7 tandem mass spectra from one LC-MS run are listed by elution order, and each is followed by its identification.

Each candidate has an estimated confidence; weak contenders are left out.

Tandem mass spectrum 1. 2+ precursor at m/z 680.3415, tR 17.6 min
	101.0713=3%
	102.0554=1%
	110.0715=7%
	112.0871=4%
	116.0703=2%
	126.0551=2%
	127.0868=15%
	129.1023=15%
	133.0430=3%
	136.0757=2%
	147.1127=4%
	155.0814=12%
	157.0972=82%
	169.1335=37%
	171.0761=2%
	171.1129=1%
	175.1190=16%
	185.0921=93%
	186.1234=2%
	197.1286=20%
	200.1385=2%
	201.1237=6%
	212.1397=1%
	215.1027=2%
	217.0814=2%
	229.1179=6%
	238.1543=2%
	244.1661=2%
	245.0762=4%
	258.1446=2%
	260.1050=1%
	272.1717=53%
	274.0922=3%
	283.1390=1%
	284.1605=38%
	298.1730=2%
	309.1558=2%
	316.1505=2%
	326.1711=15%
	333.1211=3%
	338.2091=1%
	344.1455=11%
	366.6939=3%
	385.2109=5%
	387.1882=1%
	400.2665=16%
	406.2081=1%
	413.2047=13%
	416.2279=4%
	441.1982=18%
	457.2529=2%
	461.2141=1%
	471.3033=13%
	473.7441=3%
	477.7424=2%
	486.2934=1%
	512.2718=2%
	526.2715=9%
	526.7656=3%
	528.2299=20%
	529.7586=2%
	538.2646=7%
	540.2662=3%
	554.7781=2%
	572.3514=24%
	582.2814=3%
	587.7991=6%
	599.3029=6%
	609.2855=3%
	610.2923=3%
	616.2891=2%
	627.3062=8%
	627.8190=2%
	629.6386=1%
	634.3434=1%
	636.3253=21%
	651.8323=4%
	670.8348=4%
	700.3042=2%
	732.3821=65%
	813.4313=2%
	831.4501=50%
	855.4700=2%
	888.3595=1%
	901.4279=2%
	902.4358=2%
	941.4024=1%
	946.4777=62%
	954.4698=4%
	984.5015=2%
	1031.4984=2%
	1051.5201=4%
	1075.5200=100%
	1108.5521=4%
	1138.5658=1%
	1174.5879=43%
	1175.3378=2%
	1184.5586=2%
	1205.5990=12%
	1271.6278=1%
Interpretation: SPVEDVC(cam)TAKPR isolated at M+1 [fairly high, 90%]
Peak assignments: 175.12 -> y1, 272.17 -> y2, 400.27 -> y3, 471.30 -> y4, 572.35 -> y5, 732.38 -> y6, 366.69 -> y6++, 831.45 -> y7, 416.23 -> y7++, 946.48 -> y8, 473.74 -> y8++, 1075.52 -> y9, 538.26 -> y9++, 1174.59 -> y10, 587.80 -> y10++, 636.33 -> y11++, 185.09 -> b2, 284.16 -> b3, 413.20 -> b4, 528.23 -> b5, 1184.56 -> b11, 609.29 -> b6-H2O, 941.40 -> b9-H2O, 157.10 -> a2, 385.21 -> a4, 670.83 -> precursor-H2O++, 169.13 -> int. PV-CO, 197.13 -> int. PV, 200.14 -> int. AK, 201.12 -> int. VE-CO, 215.10 -> int. DV, 217.08 -> int. ED-CO, 229.12 -> int. VE, 245.08 -> int. ED, 260.11 -> int. VC(cam), 326.17 -> int. PVE, 333.12 -> int. C(cam)TA, 344.15 -> int. VED, 441.20 -> int. PVED, 461.21 -> int. C(cam)TAK, 540.27 -> int. PVEDV, 102.06 -> immonium E, 112.09 -> immonium R-NH3, 133.04 -> immonium C(cam), 610.29 -> b6-H2O isotope

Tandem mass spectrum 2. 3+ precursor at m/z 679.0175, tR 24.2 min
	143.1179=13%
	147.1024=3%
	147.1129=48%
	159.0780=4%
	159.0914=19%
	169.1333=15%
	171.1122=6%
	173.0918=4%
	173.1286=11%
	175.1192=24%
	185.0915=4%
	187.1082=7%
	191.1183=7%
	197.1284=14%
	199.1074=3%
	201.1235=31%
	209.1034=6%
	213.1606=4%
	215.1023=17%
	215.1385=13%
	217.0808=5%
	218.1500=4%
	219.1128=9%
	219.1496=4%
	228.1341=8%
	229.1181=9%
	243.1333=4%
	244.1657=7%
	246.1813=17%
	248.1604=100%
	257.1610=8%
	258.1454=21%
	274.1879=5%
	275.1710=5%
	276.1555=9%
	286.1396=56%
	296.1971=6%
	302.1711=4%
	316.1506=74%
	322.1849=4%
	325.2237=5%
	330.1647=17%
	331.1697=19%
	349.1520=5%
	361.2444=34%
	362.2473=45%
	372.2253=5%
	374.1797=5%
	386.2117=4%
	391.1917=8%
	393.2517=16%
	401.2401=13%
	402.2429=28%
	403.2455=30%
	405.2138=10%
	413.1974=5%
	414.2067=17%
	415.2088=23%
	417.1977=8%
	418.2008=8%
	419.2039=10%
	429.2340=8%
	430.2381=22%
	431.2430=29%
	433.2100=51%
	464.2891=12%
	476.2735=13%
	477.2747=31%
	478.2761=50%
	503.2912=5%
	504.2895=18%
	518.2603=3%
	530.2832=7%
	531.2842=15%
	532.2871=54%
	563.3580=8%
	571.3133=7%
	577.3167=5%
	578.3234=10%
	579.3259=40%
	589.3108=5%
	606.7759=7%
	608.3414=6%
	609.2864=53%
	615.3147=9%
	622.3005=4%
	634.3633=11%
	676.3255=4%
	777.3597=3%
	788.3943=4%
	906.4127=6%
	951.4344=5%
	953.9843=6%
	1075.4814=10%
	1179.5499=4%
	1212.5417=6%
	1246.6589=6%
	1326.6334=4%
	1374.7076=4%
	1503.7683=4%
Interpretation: KPVVSAQLHGGGDQEAWQK [high, 98%]
Peak assignments: 147.11 -> y1, 275.17 -> y2, 532.29 -> y4, 331.17 -> y5++, 1075.48 -> y10, 1212.54 -> y11, 606.78 -> y11++, 953.98 -> y18++, 325.22 -> b3, 1246.66 -> b13, 1374.71 -> b14, 1503.77 -> b15, 257.16 -> y2-H2O, 258.15 -> y2-NH3, 403.25 -> b8-H2O++, 615.31 -> b13-NH3++, 159.09 -> immonium W

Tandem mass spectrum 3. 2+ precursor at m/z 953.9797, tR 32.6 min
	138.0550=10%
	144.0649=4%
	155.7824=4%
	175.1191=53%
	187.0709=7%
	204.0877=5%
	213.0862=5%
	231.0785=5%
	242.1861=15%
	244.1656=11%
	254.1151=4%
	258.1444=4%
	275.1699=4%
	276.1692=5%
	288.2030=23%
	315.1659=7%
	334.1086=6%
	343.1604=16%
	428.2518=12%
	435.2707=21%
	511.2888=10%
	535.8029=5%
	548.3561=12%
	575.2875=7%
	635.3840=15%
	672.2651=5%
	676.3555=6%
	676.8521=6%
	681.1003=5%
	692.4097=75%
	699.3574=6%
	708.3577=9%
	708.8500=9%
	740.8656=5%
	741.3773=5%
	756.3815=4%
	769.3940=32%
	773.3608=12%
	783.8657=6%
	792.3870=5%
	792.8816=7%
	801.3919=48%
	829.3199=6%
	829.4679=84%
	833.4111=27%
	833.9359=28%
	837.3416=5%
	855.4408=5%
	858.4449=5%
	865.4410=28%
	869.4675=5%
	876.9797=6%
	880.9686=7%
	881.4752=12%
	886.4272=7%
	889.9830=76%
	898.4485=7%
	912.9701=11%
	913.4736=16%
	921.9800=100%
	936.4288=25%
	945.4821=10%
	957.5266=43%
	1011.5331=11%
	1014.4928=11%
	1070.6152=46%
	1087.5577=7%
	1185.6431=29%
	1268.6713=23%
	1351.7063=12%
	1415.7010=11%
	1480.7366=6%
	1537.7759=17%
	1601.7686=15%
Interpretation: LKGEM(ox)M(ox)DLQHGSLFLR [high, 99%]
Peak assignments: 175.12 -> y1, 288.20 -> y2, 435.27 -> y3, 548.36 -> y4, 635.38 -> y5, 692.41 -> y6, 829.47 -> y7, 957.53 -> y8, 1070.62 -> y9, 535.80 -> y9++, 1185.64 -> y10, 242.19 -> b2, 428.25 -> b4, 575.29 -> b5, 837.34 -> b7, 1268.67 -> y11-CH4SO, 1415.70 -> y12-CH4SO, 1601.77 -> y14-CH4SO, 511.29 -> b5-CH4SO, 1014.49 -> b9-CH4SO, 921.98 -> precursor-CH4SO++, 187.07 -> int. GE, 258.14 -> int. GSL, 315.17 -> int. KGE, 334.11 -> int. GEM(ox)

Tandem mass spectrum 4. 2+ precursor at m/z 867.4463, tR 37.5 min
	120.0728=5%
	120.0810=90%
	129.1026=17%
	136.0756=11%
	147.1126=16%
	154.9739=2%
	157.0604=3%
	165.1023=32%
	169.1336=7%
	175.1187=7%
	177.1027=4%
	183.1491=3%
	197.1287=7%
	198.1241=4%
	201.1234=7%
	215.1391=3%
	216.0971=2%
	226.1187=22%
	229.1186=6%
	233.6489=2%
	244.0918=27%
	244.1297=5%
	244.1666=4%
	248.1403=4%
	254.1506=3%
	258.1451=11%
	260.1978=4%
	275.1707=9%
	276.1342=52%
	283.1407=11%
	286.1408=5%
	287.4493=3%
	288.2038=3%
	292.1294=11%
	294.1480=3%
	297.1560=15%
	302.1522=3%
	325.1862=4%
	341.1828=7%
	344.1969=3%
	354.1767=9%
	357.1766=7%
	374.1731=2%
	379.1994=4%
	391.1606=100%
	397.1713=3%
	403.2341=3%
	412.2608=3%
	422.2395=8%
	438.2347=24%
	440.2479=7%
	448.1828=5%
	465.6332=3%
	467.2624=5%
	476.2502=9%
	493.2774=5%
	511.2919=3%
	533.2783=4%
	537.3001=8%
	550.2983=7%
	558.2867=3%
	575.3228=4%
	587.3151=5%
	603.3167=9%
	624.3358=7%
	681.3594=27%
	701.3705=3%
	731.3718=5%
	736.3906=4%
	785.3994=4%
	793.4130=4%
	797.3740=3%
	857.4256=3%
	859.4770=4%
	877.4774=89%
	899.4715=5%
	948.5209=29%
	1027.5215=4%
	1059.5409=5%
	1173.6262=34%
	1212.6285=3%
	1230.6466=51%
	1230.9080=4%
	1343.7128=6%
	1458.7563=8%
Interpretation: FQDIGPQAPVGSVYQK [high, 99%]
Peak assignments: 147.11 -> y1, 275.17 -> y2, 438.23 -> y3, 537.30 -> y4, 624.34 -> y5, 681.36 -> y6, 877.48 -> y8, 948.52 -> y9, 1173.63 -> y11, 587.32 -> y11++, 1230.65 -> y12, 1458.76 -> y14, 276.13 -> b2, 391.16 -> b3, 129.10 -> y1-H2O, 258.15 -> y2-NH3, 1059.54 -> y10-NH3, 1212.63 -> y12-H2O, 785.40 -> y15-NH3++, 248.14 -> a2, 169.13 -> int. PV-CO, 197.13 -> int. PV, 198.12 -> int. PQ-CO, 201.12 -> int. DI-CO, 216.10 -> int. QD-CO, 226.12 -> int. PQ, 229.12 -> int. DI, 244.09 -> int. QD, 244.13 -> int. VGS, 254.15 -> int. PVG, 283.14 -> int. GPQ, 286.14 -> int. DIG, 292.13 -> int. YQ, 297.16 -> int. PQA, 325.19 -> int. APVG, 341.18 -> int. PVGS, 354.18 -> int. GPQA, 357.18 -> int. QDI, 440.25 -> int. PVGSV, 493.28 -> int. PQAPV, 550.30 -> int. PQAPVG, 603.32 -> int. PVGSVY, 120.08 -> immonium F, 136.08 -> immonium Y

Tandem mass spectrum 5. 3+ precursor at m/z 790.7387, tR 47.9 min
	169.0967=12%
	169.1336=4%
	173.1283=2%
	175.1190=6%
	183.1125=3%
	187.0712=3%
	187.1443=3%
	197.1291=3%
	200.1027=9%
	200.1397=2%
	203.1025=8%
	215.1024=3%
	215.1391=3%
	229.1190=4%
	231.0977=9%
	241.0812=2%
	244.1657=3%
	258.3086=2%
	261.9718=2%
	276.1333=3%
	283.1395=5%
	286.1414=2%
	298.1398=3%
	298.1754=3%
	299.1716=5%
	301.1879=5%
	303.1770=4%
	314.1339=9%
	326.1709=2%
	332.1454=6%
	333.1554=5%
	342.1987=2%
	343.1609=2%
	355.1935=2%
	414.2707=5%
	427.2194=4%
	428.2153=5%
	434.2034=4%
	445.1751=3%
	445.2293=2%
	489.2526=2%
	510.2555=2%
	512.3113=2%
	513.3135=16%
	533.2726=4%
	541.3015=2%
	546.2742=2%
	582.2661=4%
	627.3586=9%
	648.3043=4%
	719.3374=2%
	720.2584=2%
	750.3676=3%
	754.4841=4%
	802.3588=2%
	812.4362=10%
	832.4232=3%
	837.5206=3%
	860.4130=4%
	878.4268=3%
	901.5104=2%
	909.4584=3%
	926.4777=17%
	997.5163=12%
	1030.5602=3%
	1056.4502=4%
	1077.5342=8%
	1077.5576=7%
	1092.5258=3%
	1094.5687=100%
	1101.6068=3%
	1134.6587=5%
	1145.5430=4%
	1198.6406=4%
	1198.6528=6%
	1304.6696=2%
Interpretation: TETITGFQVDAIPANGQNPIQR [high, 99%]
Peak assignments: 175.12 -> y1, 303.18 -> y2, 513.31 -> y4, 627.36 -> y5, 812.44 -> y7, 926.48 -> y8, 997.52 -> y9, 1094.57 -> y10, 231.10 -> b2, 332.15 -> b3, 445.23 -> b4, 546.27 -> b5, 750.37 -> b7, 878.43 -> b8, 1092.53 -> b10, 909.46 -> y8-NH3, 1077.53 -> y10-NH3, 314.13 -> b3-H2O, 427.22 -> b4-H2O, 860.41 -> b8-H2O, 1145.54 -> b11-H2O, 203.10 -> a2, 169.10 -> int. PA, 187.07 -> int. DA, 187.14 -> int. TI-CO, 197.13 -> int. TI-H2O, 215.10 -> int. VD, 215.14 -> int. TI, 276.13 -> int. FQ, 283.14 -> int. PAN, 286.14 -> int. VDA, 333.16 -> int. GFQ, 343.16 -> int. QVD, 434.20 -> int. TGFQ, 582.27 -> int. PANGQN

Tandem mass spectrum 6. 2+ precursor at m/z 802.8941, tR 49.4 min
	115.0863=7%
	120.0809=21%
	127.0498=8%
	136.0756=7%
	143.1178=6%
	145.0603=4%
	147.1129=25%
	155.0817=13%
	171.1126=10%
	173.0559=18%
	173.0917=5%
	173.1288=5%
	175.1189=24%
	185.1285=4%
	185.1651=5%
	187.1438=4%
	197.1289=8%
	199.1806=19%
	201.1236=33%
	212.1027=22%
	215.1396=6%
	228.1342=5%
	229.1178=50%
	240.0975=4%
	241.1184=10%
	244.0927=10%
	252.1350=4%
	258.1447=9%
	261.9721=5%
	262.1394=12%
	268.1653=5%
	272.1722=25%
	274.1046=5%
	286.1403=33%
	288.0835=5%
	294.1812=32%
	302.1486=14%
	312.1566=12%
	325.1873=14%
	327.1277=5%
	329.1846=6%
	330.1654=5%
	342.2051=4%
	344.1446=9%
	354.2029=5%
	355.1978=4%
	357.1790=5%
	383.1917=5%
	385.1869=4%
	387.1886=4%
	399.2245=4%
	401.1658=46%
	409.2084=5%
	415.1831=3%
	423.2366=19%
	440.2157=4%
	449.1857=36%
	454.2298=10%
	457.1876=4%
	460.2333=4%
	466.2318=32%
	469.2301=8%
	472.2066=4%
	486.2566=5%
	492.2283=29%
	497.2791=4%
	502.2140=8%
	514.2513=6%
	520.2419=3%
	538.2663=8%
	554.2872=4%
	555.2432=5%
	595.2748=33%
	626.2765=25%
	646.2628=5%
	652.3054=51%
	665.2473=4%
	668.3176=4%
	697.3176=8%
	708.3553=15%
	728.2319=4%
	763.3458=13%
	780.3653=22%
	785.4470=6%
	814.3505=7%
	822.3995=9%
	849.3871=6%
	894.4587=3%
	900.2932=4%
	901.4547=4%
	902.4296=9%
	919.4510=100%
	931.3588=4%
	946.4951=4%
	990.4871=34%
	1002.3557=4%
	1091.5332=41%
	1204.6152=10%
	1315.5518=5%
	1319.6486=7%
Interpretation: GDLDLTAPNLEGDFK [high, 99%]
Peak assignments: 147.11 -> y1, 294.18 -> y2, 409.21 -> y3, 466.23 -> y4, 595.27 -> y5, 708.36 -> y6, 822.40 -> y7, 919.45 -> y8, 460.23 -> y8++, 990.49 -> y9, 1091.53 -> y10, 1204.62 -> y11, 1319.65 -> y12, 173.06 -> b2, 286.14 -> b3, 401.17 -> b4, 514.25 -> b5, 902.43 -> y8-NH3, 145.06 -> a2, 258.14 -> a3, 486.26 -> a5, 155.08 -> int. TA-H2O, 173.09 -> int. TA, 187.14 -> int. LT-CO, 197.13 -> int. LT-H2O, 201.12 -> int. DL-CO, 212.10 -> int. PN, 215.14 -> int. LT, 228.13 -> int. NL, 229.12 -> int. DL, 312.16 -> int. DLT-H2O, 325.19 -> int. PNL, 330.17 -> int. DLT, 342.21 -> int. LDL, 344.14 -> int. DLD, 357.18 -> int. NLE, 415.18 -> int. LEGD, 454.23 -> int. PNLE, 626.28 -> int. PNLEGD, 120.08 -> immonium F

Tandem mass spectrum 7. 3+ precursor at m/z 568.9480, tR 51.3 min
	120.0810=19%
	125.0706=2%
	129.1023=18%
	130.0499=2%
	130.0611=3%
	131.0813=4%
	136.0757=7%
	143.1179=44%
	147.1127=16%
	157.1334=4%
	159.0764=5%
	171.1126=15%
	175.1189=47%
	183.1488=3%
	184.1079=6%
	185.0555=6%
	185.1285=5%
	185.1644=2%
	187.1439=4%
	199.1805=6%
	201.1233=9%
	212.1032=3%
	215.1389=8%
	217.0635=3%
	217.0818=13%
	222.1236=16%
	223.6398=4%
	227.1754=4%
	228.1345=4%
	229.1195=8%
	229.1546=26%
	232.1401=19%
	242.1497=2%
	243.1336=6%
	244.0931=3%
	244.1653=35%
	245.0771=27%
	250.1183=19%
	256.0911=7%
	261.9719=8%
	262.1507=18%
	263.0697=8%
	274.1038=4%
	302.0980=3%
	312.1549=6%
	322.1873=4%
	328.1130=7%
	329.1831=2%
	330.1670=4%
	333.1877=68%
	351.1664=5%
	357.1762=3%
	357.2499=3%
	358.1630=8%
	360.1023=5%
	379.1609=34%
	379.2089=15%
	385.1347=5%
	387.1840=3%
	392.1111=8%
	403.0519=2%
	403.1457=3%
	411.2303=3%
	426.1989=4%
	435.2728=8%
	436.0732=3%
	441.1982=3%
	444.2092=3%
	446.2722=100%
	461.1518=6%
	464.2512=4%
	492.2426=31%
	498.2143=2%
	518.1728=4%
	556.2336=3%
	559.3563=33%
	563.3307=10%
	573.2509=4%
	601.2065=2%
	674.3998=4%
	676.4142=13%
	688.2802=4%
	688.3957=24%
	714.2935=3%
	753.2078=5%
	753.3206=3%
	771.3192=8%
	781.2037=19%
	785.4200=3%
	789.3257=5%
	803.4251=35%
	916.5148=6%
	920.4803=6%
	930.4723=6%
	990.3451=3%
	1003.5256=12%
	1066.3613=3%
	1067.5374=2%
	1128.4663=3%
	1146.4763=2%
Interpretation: GLGTDEDTLDEILASR [high, 99%]
Peak assignments: 175.12 -> y1, 262.15 -> y2, 333.19 -> y3, 446.27 -> y4, 223.64 -> y4++, 559.36 -> y5, 688.40 -> y6, 803.43 -> y7, 916.51 -> y8, 171.11 -> b2, 228.13 -> b3, 329.18 -> b4, 444.21 -> b5, 573.25 -> b6, 688.28 -> b7, 789.33 -> b8, 1146.48 -> b11, 785.42 -> y7-H2O, 426.20 -> b5-H2O, 771.32 -> b8-H2O, 1128.47 -> b11-H2O, 143.12 -> a2, 131.08 -> int. GT-CO, 157.13 -> int. LA-CO, 159.08 -> int. GT, 185.13 -> int. LA, 187.14 -> int. TL-CO, 199.18 -> int. IL-CO, 201.12 -> int. LD-CO, 215.14 -> int. TL, 217.08 -> int. TD, 227.18 -> int. IL, 229.12 -> int. LD, 243.13 -> int. EI, 245.08 -> int. DE, 256.09 -> int. GTD-H2O, 274.10 -> int. GTD, 312.15 -> int. DTL-H2O, 330.17 -> int. DTL, 358.16 -> int. LDE, 360.10 -> int. DED, 387.18 -> int. LGTD, 403.15 -> int. GTDE, 461.15 -> int. TDED

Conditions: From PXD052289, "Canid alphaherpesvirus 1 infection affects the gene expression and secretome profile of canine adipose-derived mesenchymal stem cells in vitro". Material from Canis lupus familiaris was analysed. Sample conditions: material: secretome (conditioned medium) of adipose-derived mesenchymal stem cells; medium: DMEM low glucose. Digestion was done with trypsin. Data acquired on Q Exactive Plus.